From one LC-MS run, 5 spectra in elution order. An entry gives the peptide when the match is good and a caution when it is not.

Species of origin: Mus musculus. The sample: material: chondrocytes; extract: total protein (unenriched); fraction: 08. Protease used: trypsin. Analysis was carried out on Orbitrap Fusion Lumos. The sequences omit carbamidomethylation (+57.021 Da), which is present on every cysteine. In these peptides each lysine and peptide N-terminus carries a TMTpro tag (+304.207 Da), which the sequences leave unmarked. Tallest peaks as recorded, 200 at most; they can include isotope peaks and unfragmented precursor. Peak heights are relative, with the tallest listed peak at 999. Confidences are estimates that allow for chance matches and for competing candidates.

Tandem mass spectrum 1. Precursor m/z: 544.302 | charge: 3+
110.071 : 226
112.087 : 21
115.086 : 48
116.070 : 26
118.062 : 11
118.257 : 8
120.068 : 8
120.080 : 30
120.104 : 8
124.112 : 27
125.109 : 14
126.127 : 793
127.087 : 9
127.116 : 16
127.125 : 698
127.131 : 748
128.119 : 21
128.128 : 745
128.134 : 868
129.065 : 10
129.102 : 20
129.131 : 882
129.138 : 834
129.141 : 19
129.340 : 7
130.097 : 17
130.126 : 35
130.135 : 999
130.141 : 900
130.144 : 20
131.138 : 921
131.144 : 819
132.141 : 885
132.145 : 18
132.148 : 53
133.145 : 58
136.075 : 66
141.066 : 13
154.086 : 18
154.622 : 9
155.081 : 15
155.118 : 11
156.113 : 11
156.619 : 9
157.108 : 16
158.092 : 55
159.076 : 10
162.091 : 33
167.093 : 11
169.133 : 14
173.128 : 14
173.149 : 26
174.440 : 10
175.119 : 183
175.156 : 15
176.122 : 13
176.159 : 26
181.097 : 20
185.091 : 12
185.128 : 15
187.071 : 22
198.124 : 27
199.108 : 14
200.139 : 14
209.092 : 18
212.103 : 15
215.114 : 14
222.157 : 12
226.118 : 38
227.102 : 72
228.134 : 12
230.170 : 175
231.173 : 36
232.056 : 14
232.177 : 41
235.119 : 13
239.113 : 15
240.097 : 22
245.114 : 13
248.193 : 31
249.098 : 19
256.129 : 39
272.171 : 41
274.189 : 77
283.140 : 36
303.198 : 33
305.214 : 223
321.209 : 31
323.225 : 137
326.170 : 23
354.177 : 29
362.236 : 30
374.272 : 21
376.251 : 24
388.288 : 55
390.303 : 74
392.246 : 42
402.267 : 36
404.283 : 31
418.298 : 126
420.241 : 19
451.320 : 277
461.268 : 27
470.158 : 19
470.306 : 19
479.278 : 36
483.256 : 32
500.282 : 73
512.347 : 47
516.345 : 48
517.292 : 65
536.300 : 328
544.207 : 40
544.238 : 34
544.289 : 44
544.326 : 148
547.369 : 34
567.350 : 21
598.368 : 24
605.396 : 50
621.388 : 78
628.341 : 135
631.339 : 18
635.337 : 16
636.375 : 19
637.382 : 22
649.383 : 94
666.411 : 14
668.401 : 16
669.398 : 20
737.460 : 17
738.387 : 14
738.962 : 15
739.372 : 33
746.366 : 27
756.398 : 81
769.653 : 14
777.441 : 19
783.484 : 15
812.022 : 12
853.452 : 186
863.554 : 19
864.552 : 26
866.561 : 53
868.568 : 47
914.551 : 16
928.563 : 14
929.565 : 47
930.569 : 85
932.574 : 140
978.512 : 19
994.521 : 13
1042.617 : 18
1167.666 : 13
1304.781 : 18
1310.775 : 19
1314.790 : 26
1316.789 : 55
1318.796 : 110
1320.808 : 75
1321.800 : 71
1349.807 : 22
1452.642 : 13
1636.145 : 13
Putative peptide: SSGLQPQGAPEVR selected as M+1
ID confidence: 0.99
Modifications: only the fixed ones
Formula: C63[13C]7H117N19[15N]2O23
Bonds covered: 10 of 12
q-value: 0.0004
Protein: Kinesin family member 13B (Kif13b, A0A286YCV9)
Order taken from the database: G8-A9, P10-E11
Assignments: 175.119 y1 | 274.189 y2 | 500.282 y4 | 628.341 y6 | 756.398 y7 | 853.452 y8 | 392.246 b1 | 479.278 b2 | 536.300 b3 | 649.383 b4 | 777.441 b5 | 157.108 y1-H2O | 158.092 y1-NH3 | 483.256 y4-NH3 | 738.387 y7-H2O | 739.372 y7-NH3 | 461.268 b2-H2O | 621.388 a4 | 226.118 GAP internal | 283.140 PQG internal | 326.170 PEV internal | 354.177 QPQ internal | 112.087 imm(R-NH3) | 305.214 whole tag | 126.127 reporter ion | 127.125 reporter ion | 127.131 reporter ion | 128.128 reporter ion | 128.134 reporter ion | 129.131 reporter ion | 129.138 reporter ion | 129.141 reporter ion | 130.135 reporter ion | 130.141 reporter ion | 130.144 reporter ion | 131.138 reporter ion | 131.144 reporter ion | 132.141 reporter ion | 132.145 reporter ion | 132.148 reporter ion | 133.145 reporter ion | 176.122 y1 13C

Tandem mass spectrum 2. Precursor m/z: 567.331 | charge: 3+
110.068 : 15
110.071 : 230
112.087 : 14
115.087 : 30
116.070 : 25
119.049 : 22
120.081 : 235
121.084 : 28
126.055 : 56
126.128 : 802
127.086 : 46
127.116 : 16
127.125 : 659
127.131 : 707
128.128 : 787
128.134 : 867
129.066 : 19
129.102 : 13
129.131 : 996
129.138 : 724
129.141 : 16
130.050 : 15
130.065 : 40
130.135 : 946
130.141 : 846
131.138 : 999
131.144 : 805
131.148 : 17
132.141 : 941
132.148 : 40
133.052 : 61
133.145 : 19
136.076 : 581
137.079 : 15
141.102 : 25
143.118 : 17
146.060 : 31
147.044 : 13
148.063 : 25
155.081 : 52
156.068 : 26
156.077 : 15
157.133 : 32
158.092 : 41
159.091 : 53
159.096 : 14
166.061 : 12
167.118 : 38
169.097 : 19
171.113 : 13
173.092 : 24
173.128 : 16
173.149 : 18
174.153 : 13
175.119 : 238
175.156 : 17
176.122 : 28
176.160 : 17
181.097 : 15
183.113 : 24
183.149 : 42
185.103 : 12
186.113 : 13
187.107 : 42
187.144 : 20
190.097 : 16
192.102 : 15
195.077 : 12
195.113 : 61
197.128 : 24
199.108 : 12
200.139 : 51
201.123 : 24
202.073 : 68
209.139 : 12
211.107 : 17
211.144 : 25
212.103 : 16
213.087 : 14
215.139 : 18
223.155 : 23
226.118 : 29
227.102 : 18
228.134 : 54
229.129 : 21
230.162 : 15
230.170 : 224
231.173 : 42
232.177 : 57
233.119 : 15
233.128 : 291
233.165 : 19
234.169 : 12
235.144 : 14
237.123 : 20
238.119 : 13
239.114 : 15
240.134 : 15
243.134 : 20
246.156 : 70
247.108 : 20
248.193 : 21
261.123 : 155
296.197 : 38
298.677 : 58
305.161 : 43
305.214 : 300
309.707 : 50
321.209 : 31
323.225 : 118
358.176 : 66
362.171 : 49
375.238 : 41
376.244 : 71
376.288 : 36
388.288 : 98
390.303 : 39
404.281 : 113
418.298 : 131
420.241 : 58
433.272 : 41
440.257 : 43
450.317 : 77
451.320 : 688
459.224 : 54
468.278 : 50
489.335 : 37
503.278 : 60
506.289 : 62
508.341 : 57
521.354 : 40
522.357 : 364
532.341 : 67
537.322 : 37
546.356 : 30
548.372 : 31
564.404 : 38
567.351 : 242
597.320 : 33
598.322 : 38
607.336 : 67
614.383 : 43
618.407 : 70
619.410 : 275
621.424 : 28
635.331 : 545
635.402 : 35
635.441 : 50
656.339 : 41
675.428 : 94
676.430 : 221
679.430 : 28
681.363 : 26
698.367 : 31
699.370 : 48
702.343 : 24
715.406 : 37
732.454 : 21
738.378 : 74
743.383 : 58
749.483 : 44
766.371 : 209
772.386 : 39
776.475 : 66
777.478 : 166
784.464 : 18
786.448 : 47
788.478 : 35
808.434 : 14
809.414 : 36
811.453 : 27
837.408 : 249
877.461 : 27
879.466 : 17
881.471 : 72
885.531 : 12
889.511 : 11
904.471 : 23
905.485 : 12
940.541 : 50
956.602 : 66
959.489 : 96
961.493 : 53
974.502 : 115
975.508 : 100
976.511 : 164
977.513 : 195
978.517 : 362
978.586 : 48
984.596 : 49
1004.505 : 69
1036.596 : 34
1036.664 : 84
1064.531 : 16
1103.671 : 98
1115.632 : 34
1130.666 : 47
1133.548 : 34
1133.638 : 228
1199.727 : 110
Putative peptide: SNEMAINLAK selected as M+1
ID confidence: 0.99
Modifications: only the fixed ones
Formula: C61[13C]14H129N15[15N]4O22S
Bonds covered: 8 of 9
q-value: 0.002
Protein: tRNA (guanine(27)-N(2))-dimethyltransferase (Trmt1l, A2RSY6)
Order taken from the database: S1-N2
Assignments: 451.320 y1 | 522.357 y2 | 635.441 y3 | 749.483 y4 | 506.289 b2 | 635.331 b3 | 766.371 b4 | 837.408 b5 | 1064.531 b7 | 309.707 y3-NH3++ | 732.454 y4-NH3 | 607.336 a3 | 738.378 a4 | 809.414 a5 | 305.214 whole tag | 126.128 reporter ion | 127.125 reporter ion | 127.131 reporter ion | 128.128 reporter ion | 128.134 reporter ion | 129.131 reporter ion | 129.138 reporter ion | 129.141 reporter ion | 130.135 reporter ion | 130.141 reporter ion | 131.138 reporter ion | 131.144 reporter ion | 131.148 reporter ion | 132.141 reporter ion | 132.148 reporter ion | 133.145 reporter ion

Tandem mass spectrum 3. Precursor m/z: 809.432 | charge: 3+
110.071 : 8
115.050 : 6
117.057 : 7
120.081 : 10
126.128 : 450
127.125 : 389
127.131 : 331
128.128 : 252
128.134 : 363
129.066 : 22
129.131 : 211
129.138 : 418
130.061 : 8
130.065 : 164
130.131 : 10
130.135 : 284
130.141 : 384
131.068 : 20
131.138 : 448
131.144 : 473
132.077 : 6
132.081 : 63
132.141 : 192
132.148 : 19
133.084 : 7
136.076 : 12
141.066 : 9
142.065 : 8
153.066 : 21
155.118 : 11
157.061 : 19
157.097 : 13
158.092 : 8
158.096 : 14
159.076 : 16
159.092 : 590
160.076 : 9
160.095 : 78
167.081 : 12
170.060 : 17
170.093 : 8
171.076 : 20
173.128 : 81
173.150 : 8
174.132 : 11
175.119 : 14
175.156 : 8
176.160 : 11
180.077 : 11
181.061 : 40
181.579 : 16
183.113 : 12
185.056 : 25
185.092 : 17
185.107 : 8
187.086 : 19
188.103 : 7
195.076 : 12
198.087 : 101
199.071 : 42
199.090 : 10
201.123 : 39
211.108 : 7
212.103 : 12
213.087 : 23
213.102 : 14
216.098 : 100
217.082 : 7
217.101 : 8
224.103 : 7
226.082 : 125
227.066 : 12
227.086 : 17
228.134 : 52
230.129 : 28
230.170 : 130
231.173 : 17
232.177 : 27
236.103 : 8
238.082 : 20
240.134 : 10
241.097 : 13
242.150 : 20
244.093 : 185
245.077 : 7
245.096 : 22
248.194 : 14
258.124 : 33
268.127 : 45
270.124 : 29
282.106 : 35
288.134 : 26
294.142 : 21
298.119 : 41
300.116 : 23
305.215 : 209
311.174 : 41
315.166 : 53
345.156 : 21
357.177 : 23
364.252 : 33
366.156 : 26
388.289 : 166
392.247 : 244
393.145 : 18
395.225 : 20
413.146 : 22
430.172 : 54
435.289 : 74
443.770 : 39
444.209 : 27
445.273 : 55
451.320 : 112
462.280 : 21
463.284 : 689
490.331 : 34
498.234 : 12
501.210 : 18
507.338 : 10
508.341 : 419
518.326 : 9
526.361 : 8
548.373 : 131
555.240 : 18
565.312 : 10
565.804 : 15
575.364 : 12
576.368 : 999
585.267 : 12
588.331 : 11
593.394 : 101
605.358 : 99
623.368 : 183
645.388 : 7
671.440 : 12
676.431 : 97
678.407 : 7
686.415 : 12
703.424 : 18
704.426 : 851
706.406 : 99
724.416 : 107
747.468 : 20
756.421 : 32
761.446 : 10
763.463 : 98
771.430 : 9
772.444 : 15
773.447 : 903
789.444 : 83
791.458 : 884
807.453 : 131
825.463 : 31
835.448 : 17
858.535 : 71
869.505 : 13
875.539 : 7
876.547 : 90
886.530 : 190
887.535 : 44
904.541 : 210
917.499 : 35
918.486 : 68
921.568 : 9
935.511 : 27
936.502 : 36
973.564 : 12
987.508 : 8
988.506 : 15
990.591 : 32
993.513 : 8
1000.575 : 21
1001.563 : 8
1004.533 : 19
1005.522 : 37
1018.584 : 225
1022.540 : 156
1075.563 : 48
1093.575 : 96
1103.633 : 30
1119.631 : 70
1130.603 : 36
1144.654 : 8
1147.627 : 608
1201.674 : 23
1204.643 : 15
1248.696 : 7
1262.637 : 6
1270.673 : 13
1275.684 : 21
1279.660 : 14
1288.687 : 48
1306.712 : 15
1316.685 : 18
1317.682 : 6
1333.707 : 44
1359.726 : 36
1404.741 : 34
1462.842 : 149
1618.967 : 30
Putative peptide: SALQSINEWASQT[-18.0106]TDGK
ID confidence: 0.80
Not ruled out: SALQSINEWASQTT[-18.0106]DGK (confidence 0.10)
Too few site-determining ions to place the modification firmly.
Protein: Serpin H1 (Serpinh1, P19324)
Assignments under the best match: 451.320 y1 | 508.341 y2 | 623.368 y3 | 724.416 y4 | 807.453 y5 | 935.511 y6 | 1022.540 y7 | 1093.575 y8 | 1279.660 y9 | 392.247 b1 | 463.284 b2 | 576.368 b3 | 704.426 b4 | 791.458 b5 | 904.541 b6 | 1018.584 b7 | 1147.627 b8 | 1333.707 b9 | 1404.741 b10 | 490.331 y2-H2O | 605.358 y3-H2O | 706.406 y4-H2O | 789.444 y5-H2O | 395.225 y5-H2O++ | 917.499 y6-H2O | 918.486 y6-NH3 | 1004.533 y7-H2O | 1005.522 y7-NH3 | 1075.563 y8-H2O | 1262.637 y9-NH3 | 445.273 b2-H2O | 686.415 b4-H2O | 773.447 b5-H2O | 886.530 b6-H2O | 1000.575 b7-H2O | 1001.563 b7-NH3 | 1130.603 b8-NH3 | 1316.685 b9-NH3 | 364.252 a1 | 435.289 a2 | 548.373 a3 | 676.431 a4 | 763.463 a5 | 876.547 a6 | 990.591 a7 | 1119.631 a8 | 141.066 AS-H2O internal | 157.097 T[-18.0106]T-CO internal | 159.076 AS internal | 167.081 T[-18.0106]T-H2O internal | 173.128 SI-CO internal | 183.113 SI-H2O internal | 185.092 T[-18.0106]T internal | 188.103 QS-CO internal | 198.087 QS-H2O internal | 199.071 TD-H2O internal | 201.123 SI internal | 212.103 QT[-18.0106] internal | 216.098 QS internal | 217.082 TD internal | 226.082 NE-H2O internal | 228.134 IN internal | 230.129 WA-CO internal | 242.150 LQ internal | 244.093 NE internal | 258.124 WA internal | 282.106 T[-18.0106]TD-H2O internal | 300.116 T[-18.0106]TD internal | 315.166 SIN internal | 345.156 WAS internal | 357.177 INE internal | 430.172 NEW internal | 444.209 SINE internal | 501.210 NEWA internal | 159.092 imm(W) | 305.215 whole tag | 126.128 reporter ion | 127.125 reporter ion | 127.131 reporter ion | 128.128 reporter ion | 128.134 reporter ion | 129.131 reporter ion | 129.138 reporter ion | 130.131 reporter ion | 130.135 reporter ion | 130.141 reporter ion | 131.138 reporter ion | 131.144 reporter ion | 132.141 reporter ion | 132.148 reporter ion | 160.095 imm(W) 13C | 174.132 SI-CO internal 13C | 199.090 QS-H2O internal 13C | 217.101 QS internal 13C | 227.086 NE-H2O internal 13C | 245.096 NE internal 13C | 887.535 b6-H2O 13C | 1317.682 b9-NH3 13C

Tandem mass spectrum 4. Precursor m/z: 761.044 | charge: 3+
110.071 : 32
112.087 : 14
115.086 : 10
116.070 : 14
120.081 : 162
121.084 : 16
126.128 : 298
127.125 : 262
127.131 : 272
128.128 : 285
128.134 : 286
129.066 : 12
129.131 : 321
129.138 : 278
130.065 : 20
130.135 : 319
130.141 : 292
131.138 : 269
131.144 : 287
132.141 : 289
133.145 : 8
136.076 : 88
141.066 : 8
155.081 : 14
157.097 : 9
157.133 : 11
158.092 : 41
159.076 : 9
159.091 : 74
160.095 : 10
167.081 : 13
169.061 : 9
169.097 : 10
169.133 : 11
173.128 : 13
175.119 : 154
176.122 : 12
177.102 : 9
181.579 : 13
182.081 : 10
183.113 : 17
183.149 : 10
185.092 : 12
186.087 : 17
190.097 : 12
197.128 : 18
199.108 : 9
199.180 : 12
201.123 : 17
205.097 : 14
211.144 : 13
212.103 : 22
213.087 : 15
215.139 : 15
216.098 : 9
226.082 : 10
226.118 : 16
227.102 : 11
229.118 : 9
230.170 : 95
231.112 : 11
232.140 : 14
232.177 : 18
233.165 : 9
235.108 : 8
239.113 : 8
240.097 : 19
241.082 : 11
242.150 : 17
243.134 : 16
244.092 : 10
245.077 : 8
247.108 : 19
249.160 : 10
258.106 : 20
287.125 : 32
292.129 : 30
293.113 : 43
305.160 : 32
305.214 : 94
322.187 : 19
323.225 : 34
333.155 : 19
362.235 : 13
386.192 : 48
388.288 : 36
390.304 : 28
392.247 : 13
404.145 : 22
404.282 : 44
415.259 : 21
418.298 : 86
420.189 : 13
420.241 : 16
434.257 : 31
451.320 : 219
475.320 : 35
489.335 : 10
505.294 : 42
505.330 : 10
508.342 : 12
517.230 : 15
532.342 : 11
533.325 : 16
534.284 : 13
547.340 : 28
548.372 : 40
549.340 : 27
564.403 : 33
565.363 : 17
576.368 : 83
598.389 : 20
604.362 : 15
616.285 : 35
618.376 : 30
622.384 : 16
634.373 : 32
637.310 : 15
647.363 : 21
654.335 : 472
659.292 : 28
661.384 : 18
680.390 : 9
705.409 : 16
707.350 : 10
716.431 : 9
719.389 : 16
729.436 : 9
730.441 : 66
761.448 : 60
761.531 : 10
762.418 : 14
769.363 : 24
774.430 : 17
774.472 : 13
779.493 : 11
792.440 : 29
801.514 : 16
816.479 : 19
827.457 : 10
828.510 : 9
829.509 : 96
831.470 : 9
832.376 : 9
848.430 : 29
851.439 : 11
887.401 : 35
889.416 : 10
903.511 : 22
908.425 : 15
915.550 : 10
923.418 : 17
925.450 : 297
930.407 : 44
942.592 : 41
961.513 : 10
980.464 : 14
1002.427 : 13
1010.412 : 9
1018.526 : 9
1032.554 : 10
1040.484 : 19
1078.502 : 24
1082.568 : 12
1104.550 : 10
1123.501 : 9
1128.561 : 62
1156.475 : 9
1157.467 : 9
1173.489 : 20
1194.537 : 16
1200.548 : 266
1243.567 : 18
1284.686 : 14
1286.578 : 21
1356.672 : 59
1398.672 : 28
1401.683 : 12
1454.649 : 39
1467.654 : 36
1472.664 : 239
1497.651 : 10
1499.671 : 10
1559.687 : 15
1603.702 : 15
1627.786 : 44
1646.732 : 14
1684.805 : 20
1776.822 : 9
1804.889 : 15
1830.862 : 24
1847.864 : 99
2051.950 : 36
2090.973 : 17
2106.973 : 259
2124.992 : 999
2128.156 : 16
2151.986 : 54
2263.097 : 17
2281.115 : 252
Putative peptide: EALSSWLQDGVDGFQFR plus a sodium ion in place of a proton (+21.982 Da), site not determined
ID confidence: 0.90
Protein: Amino acid transporter heavy chain SLC3A2 (Slc3a2, P10852)
Assignments: 175.119 y1 | 322.187 y2 | 654.335 y5 | 769.363 y6 | 925.450 y8 | 832.376 y14++ | 1776.822 y15 | 1847.864 y16 | 434.257 b1 | 505.294 b2 | 618.376 b3 | 705.409 b4 | 792.440 b5 | 1356.672 b9 | 1627.786 b12 | 1684.805 b13 | 158.092 y1-NH3 | 305.160 y2-NH3 | 637.310 y5-NH3 | 908.425 y8-NH3 | 1173.489 y10-NH3 | 1286.578 y11-NH3 | 1472.664 y12-NH3 | 1559.687 y13-NH3 | 1646.732 y14-NH3 | 774.430 b5-H2O | 2281.115 p | 333.155 GFQ internal | 112.087 imm(R-NH3) | 120.081 imm(F) | 159.091 imm(W) | 305.214 whole tag | 126.128 reporter ion | 127.125 reporter ion | 127.131 reporter ion | 128.128 reporter ion | 128.134 reporter ion | 129.131 reporter ion | 129.138 reporter ion | 130.135 reporter ion | 130.141 reporter ion | 131.138 reporter ion | 131.144 reporter ion | 132.141 reporter ion | 133.145 reporter ion | 121.084 imm(F) 13C | 160.095 imm(W) 13C | 176.122 y1 13C

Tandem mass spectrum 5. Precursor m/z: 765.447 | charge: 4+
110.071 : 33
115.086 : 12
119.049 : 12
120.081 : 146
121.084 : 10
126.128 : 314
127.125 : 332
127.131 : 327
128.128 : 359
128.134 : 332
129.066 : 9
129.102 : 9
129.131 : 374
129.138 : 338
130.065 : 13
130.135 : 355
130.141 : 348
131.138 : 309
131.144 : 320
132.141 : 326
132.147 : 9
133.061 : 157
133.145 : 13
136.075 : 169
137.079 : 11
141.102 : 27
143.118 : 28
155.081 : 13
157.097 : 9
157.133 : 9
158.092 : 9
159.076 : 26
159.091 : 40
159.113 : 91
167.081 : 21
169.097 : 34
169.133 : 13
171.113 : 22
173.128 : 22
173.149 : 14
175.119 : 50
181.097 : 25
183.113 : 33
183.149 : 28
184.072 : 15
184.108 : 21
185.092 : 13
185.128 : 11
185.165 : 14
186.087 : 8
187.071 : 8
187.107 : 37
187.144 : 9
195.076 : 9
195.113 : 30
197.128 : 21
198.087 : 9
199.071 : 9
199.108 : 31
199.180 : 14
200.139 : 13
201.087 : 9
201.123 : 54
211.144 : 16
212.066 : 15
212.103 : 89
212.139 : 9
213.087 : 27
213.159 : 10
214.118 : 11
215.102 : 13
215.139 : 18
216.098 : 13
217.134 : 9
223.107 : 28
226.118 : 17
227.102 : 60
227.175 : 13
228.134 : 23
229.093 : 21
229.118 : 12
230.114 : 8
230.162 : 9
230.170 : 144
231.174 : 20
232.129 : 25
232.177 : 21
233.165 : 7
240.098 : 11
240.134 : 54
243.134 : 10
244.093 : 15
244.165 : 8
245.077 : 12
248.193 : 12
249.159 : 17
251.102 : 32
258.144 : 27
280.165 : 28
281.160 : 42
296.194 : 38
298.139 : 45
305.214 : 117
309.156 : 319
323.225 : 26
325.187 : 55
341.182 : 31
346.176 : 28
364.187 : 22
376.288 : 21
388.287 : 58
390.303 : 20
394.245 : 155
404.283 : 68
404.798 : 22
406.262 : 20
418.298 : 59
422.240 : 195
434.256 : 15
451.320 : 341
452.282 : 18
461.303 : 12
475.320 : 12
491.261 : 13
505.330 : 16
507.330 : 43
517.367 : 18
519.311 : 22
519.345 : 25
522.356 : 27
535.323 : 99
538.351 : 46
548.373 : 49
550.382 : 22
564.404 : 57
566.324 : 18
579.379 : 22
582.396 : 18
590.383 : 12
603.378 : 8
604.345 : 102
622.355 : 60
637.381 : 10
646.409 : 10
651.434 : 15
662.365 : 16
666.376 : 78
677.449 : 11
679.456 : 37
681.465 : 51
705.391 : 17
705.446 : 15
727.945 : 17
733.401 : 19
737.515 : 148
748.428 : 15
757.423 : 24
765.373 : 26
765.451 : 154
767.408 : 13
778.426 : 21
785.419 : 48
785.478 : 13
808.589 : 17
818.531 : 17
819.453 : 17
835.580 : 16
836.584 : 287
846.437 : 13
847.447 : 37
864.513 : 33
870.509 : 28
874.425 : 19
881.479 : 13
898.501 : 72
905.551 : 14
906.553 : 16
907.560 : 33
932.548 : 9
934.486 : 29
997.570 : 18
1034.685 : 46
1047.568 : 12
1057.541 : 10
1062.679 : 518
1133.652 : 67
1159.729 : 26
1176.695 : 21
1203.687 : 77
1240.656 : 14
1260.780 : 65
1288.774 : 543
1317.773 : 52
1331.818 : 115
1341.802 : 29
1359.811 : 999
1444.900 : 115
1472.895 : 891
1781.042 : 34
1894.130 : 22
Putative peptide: KVPEPEAIPPNILSYLVTGISVN
ID confidence: 0.90
Modifications: only the fixed ones
Formula: C129[13C]14H234N28[15N]4O40
Bonds covered: 11 of 22
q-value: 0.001
Protein: Plasma membrane calcium-transporting ATPase 1 (Atp2b1, G5E829)
Order taken from the database: P3-E4, P10-N11, L13-S21, V22-N23
Assignments: 232.129 y2 | 737.515 b1 | 836.584 b2 | 1062.679 b4 | 1159.729 b5 | 1288.774 b6 | 1359.811 b7 | 1472.895 b8 | 785.478 b9++ | 1781.042 b11 | 1894.130 b12 | 214.118 y2-H2O | 215.102 y2-NH3 | 1341.802 b7-H2O | 727.945 b8-H2O++ | 1176.695 b16-H2O++ | 808.589 a2 | 1034.685 a4 | 1260.780 a6 | 1331.818 a7 | 1444.900 a8 | 765.451 p++++ | 143.118 GI-CO internal | 157.133 AI-CO internal | 159.076 TG internal | 159.113 SV-CO internal | 169.097 SV-H2O internal | 169.133 VP-CO internal | 171.113 GI internal | 173.128 LS-CO internal | 183.113 LS-H2O internal | 183.149 IP-CO internal | 184.108 PN-CO internal | 185.128 AI internal | 185.165 LV-CO internal | 187.107 SV internal | 195.113 PP internal | 197.128 VP internal | 199.108 PE-CO internal | 199.180 IL-CO internal | 200.139 NI-CO internal | 201.087 EA internal | 201.123 LS internal | 211.144 IP internal | 212.103 PN internal | 213.159 LV internal | 223.107 SY-CO internal | 227.102 PE internal | 227.175 IL internal | 228.134 NI internal | 240.134 VTG-H2O internal | 251.102 SY internal | 258.144 VTG internal | 298.139 PEA internal | 309.156 PPN internal | 325.187 PNI internal | 346.176 LSY-H2O internal | 364.187 LSY internal | 422.240 IPPN internal | 535.323 PPNIL internal | 622.355 PPNILS internal | 136.075 imm(Y) | 305.214 whole tag | 126.128 reporter ion | 127.125 reporter ion | 127.131 reporter ion | 128.128 reporter ion | 128.134 reporter ion | 129.131 reporter ion | 129.138 reporter ion | 130.135 reporter ion | 130.141 reporter ion | 131.138 reporter ion | 131.144 reporter ion | 132.141 reporter ion | 132.147 reporter ion | 133.145 reporter ion | 137.079 imm(Y) 13C